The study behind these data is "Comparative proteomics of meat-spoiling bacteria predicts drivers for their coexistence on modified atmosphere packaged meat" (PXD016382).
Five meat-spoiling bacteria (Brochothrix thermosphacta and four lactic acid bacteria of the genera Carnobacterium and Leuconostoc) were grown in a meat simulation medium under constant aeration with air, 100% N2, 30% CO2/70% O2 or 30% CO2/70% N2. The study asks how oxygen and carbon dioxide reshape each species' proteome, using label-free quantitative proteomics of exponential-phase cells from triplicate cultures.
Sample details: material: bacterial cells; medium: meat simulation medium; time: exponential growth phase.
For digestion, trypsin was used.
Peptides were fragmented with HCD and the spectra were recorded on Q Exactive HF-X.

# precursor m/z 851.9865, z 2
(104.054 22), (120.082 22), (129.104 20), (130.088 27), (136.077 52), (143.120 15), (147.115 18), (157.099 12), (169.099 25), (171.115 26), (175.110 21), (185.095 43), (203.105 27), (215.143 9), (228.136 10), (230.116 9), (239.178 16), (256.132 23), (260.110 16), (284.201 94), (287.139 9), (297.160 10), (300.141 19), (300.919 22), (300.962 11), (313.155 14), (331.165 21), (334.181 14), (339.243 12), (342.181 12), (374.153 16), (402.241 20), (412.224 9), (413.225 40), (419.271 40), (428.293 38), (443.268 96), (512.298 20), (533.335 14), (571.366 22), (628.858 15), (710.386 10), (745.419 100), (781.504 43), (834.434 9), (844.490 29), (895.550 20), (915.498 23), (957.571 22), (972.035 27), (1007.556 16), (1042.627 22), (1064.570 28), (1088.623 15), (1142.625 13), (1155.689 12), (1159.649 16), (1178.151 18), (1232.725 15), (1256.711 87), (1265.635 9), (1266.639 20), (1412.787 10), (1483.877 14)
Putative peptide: LGLYPAMLVPN(deam)TLTAK - confident
Molecular formula: C79H131N17O22S
Cleavages seen: 10 of 15
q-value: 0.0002
Observed mass: 1701.958 Da
Order taken from the database: L1-G2, P10-N11, T12-A15
Peaks accounted for:
147.12 → y1+
533.34 → y5+
745.42 → y7+
844.49 → y8+
957.57 → y9+
1088.62 → y10+
1159.65 → y11+
1256.71 → y12+
628.86 → y12++
710.39 → y13++
171.12 → b2+
284.20 → b3+
129.10 → y1-H2O+
130.09 → y1-NH3+
1142.63 → y11-NH3+
143.12 → a2+
300.14 → int. PAM
334.18 → int. GLY
413.23 → int. PAML
512.30 → int. PAMLV
104.05 → M immonium
136.08 → Y immonium